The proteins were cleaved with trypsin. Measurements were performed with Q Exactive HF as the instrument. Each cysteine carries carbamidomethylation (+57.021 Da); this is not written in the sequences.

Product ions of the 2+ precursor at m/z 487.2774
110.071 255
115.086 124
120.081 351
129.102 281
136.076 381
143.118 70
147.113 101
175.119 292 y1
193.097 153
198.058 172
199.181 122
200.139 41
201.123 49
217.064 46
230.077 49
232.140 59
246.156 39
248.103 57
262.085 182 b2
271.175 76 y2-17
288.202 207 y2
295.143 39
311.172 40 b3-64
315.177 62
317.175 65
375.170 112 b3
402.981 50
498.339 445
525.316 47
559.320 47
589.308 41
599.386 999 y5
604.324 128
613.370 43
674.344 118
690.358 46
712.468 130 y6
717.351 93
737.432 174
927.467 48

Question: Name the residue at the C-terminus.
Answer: The residue is arginine (R).

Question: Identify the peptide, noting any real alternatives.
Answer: M[+15.9949]NLPLTLR (0.99)

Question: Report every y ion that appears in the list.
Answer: y1, y2, y5 and y6.

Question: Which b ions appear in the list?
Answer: b2 and b3.

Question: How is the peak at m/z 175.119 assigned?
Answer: The ion y1 accounts for m/z 175.119: the last residue (R), charge 1+.

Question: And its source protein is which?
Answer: Diacylglycerol pyrophosphate (Phosphatidic acid) phosphatase 1 (A0A3Q0KIN6), residues 1 to 8.